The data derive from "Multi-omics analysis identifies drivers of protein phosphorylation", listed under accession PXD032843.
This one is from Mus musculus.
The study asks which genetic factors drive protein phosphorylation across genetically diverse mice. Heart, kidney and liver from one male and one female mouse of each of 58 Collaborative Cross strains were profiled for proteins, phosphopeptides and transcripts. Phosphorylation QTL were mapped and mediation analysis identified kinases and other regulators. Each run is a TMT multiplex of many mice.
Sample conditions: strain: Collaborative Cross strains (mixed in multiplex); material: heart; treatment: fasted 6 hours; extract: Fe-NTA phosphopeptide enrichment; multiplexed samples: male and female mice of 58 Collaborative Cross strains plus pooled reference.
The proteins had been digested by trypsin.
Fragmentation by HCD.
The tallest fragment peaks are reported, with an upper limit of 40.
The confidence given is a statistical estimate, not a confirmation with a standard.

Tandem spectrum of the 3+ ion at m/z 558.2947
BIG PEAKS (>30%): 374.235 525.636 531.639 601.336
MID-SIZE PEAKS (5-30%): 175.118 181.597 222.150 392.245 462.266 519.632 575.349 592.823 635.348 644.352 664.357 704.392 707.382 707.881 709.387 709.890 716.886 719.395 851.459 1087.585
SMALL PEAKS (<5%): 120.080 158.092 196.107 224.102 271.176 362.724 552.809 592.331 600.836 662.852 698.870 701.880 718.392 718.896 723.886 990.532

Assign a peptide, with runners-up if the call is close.
* (+304.21)-S(+79.97)PPRFELSSLR (secure)

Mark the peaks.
{"175.118": "y1+", "462.266": "y4+", "575.349": "y5+", "704.392": "y6+", "851.459": "y7+", "552.809": "y9++", "601.336": "y10++", "158.092": "y1-NH3+", "271.176": "y2-NH3+", "990.532": "y8-NH3+", "1087.585": "y9-NH3+", "592.331": "y10-H2O++", "592.823": "y10-NH3++", "362.724": "b4-H3PO4++", "600.836": "b8-H3PO4++", "644.352": "b9-H3PO4++", "525.636": "parent-H3PO4+++", "120.080": "imm F"}

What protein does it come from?
Titin (Ttn, A2ASS6), residues 33920 to 33930.

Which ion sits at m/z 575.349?
m/z 575.349 is assigned as y5+, that is, the last 5 residues (LSSLR), charge 1+.